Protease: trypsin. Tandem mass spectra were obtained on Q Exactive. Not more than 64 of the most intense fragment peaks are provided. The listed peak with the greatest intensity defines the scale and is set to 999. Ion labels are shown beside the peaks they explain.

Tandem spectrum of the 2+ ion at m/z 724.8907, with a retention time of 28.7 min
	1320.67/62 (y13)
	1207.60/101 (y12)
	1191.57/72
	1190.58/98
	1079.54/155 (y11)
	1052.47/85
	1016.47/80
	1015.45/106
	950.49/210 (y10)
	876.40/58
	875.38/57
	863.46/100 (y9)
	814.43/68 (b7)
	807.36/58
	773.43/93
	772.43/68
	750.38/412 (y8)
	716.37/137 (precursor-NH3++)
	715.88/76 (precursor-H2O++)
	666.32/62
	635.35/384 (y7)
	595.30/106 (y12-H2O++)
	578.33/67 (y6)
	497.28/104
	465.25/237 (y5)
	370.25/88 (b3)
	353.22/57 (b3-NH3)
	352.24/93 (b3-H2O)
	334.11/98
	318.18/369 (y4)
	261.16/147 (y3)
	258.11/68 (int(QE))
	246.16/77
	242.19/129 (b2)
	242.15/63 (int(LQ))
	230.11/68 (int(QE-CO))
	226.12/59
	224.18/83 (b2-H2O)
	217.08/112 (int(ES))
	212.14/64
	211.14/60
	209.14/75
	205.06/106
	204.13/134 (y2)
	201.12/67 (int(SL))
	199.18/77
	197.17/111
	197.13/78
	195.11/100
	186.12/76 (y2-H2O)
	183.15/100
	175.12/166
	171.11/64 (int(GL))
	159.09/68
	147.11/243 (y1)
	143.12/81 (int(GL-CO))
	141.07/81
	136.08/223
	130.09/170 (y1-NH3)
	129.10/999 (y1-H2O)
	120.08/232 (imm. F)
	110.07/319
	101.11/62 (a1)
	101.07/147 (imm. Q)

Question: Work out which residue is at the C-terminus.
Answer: Lysine (K).

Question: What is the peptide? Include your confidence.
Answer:
1. KLQESLN(deam)GLFGGGK | firm, 99%

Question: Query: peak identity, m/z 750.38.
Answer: The ion at m/z 750.38 is y8, corresponding to the last 8 residues (NGLFGGGK), charge 1+.

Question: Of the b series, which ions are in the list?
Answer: b2, b3 and b7.